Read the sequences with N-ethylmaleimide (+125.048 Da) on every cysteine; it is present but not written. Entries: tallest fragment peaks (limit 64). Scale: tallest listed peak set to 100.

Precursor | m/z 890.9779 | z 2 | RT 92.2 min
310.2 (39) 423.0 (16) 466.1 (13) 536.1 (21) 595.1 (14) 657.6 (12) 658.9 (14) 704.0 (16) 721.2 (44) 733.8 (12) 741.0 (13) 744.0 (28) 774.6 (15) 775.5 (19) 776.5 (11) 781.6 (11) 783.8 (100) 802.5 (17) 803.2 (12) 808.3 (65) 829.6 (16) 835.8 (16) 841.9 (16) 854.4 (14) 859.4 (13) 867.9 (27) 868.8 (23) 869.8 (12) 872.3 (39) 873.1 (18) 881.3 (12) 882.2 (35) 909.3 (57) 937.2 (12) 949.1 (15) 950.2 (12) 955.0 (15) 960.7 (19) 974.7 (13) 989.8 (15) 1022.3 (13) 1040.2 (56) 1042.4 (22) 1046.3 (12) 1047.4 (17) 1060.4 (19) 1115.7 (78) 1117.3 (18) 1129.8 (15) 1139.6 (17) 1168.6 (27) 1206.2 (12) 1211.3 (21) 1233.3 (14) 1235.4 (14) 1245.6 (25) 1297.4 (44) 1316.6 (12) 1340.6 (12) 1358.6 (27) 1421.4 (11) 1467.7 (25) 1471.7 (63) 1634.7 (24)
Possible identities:
1. TIVGLEQMTSGQLIYK - 99%
Intensity explained: 56%
Cleavages seen: 13 of 15
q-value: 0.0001
Marked peaks:
783.8,y14++
808.3,y7
1471.7,b14
909.3,y8
1040.2,y9
1297.4,y11
721.2,y6
310.2,y2
872.3,b8
882.2,parent-H2O++
1358.6,b13
1168.6,y10
1245.6,b12
1467.7,y13
1634.7,b15
1042.4,b10-H2O
536.1,y4
1060.4,b10
1117.3,b11
423.0,y3
595.1,b6-H2O
854.4,b8-H2O
466.1,b5-H2O
741.0,b7
1340.6,b13-H2O

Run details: Proteins were proteolysed with trypsin. Instrument: Orbitrap Fusion Lumos (fragmentation by CID). Expect fragment mass errors of up to 0.5 m/z.